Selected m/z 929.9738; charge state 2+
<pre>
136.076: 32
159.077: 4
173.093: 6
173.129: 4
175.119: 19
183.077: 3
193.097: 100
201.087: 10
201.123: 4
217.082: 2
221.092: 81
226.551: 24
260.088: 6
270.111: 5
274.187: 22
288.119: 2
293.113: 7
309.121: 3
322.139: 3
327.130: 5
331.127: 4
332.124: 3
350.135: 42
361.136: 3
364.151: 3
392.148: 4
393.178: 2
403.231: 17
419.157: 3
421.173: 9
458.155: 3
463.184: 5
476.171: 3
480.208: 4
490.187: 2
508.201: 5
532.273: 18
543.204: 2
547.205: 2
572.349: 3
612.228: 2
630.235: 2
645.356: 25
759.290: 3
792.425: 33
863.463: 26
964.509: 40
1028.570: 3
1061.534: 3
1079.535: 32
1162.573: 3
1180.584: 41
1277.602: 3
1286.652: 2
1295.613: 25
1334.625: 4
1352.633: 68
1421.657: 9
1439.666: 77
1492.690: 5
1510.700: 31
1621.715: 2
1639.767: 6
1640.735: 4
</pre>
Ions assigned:
274.187  y2
175.119  y1
201.123  b2
173.129  a2
1028.570  y9
572.349  y5
1286.652  y11
Possible identities:
#1 SIVGSEEEVEIDGQLVR, speculative
Precursor neutral mass: 1857.933 Da

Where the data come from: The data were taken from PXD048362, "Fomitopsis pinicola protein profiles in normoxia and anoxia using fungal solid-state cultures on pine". Species of origin: Fomitopsis pinicola. Digested with trypsin. Instrument used: Orbitrap Exploris 480.